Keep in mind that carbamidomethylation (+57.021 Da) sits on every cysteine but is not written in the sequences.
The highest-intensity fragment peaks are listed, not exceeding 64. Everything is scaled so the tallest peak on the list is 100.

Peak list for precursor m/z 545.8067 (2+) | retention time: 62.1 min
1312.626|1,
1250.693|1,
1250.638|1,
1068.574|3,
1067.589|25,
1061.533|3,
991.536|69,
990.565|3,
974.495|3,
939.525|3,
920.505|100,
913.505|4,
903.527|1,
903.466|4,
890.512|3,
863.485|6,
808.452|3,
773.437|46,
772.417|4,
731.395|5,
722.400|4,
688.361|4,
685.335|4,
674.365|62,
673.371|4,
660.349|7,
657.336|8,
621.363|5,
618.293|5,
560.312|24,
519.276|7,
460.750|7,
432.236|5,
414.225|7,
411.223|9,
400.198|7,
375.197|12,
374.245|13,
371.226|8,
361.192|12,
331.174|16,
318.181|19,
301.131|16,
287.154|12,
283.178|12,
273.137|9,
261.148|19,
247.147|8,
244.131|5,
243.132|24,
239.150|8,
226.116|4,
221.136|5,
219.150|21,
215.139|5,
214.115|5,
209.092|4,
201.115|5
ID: VAFVNWINK [almost certain]
Modifications: none; Molecular formula: C53H79N13O12; Monoisotopic mass: 1089.5971 Da; Matched intensity: 60%; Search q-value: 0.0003; Measured neutral mass: 1089.599 Da; Stretches of unproven order: I7-K9
Annotation: {"int FV-CO": 219.150, "y2-NH3": 244.131, "int FV": 247.147, "int NW-CO": 273.137, "int NW": 301.131, "b3": 318.181, "y3": 374.245, "int VNW": 400.198, "y7++": 460.750, "y4": 560.312, "y5-NH3": 657.336, "y5": 674.365, "y6": 773.437, "y7-NH3": 903.466, "y7": 920.505, "y8-NH3": 974.495, "y8": 991.536}

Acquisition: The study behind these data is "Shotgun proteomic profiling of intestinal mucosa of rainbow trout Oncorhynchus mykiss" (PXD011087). The sample analysed here came from Oncorhynchus mykiss. Experimental condition: material: posterior intestinal mucosa; treatment: Yersinia ruckeri biotype 2 (A7959-11) bath exposure; time: 3 days post exposure; extract: FASP tryptic digest. Enzymatic digestion was performed using trypsin. The mass spectrometer used for acquisition was TripleTOF 5600.